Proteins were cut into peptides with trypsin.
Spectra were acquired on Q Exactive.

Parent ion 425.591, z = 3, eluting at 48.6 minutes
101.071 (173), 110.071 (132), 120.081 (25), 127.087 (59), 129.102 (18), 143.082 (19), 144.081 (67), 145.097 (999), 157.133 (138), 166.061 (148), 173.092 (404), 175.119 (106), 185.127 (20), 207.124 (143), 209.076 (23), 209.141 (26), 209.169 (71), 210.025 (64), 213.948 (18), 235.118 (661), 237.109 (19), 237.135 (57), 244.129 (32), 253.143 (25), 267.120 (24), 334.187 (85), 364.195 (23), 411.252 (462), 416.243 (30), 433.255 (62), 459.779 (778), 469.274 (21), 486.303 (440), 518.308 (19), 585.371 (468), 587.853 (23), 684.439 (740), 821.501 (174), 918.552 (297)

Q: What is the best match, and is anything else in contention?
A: TAAIPHVVPTLR (prob. 99%)

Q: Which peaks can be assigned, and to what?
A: 110.071 [immonium H], 143.082 [AA internal], 145.097 [a2], 157.133 [AI-CO internal], 173.092 [b2], 175.119 [y1], 185.127 [AI internal], 207.124 [PH-CO internal], 209.141 [HV-CO internal], 235.118 [PH internal], 237.135 [HV internal], 244.129 [b3], 334.187 [PHV internal], 411.252 [y7(2+)], 433.255 [PHVV internal], 459.779 [y8(2+)], 469.274 [y4-NH3], 486.303 [y4], 585.371 [y5], 684.439 [y6], 821.501 [y7], 918.552 [y8]

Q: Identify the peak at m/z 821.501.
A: Identity of m/z 821.501: y7 - the last 7 residues (HVVPTLR), charge 1+.

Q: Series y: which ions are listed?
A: y1, y4, y5, y6, y7 and y8.

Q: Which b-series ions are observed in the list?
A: b2 and b3.